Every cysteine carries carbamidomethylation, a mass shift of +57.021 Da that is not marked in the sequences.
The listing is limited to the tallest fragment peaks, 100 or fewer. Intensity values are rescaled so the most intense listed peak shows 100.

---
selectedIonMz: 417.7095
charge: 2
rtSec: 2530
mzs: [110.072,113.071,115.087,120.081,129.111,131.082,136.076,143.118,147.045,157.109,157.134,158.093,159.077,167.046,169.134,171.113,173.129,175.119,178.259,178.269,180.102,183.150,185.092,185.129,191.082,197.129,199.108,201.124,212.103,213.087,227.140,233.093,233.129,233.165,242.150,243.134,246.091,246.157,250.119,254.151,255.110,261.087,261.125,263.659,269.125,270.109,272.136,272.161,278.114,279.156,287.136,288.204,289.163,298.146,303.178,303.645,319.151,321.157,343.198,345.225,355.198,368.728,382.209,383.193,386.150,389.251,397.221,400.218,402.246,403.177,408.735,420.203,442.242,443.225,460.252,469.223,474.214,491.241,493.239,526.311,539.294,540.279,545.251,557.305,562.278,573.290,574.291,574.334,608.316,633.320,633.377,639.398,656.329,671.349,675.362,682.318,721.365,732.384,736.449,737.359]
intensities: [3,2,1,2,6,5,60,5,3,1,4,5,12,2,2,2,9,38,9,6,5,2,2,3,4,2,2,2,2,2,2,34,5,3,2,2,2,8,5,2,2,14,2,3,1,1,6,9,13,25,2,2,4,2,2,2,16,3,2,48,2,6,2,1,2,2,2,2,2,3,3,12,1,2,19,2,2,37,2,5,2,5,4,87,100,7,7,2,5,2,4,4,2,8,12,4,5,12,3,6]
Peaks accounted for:
ion	m/z
imm Y	136.076
int GL-28	143.118
y1-18	157.109
y1-17	158.093
int GL	171.113
y1	175.119
int PD-28	185.092
int NP	212.103
int PD	213.087
a2	250.119
b2-17	261.087
int PDG	270.109
b2	278.114
y5(2+)	279.156
y2	288.204
y3	345.225
int PDGL	383.193
y4-18	442.242
y4-17	443.225
y4	460.252
y5-18	539.294
y5-17	540.279
y5	557.305
y6	671.349
Candidate: YNPDGLR - confident, 99%
PTMs: none; Chemical formula: C36H55N11O12; Precursor error: +1.5 ppm; Bonds covered: 6 of 6; From protein: Probable gluconolactonase protein (Calcium-binding regucalcin-like) (RHE_CH00852, Q2KBX3); Protein positions: 225-231; Species: Rhizobium etli; Precursor neutral mass: 833.404 Da; Stretches of unproven order: none
Probable second peptide in the scan: TGIAAMNR/2 at m/z 417.22, with b2 159.077, b3 272.161, y2 289.163, b4 343.198, y3 420.203, y4 491.241, y5 562.278, y6 675.362, y7 732.384

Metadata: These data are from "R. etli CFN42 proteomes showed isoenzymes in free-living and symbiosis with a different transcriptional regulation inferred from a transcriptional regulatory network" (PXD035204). Organism of origin: Rhizobium etli CFN 42. Experimental condition: strain: CFN42; material: free-living cells; setting: free-living culture; time: 6 h growth; medium: minimal medium with ammonium chloride and succinate. The digest was prepared with trypsin. How were the spectra acquired? On LTQ, using HCD.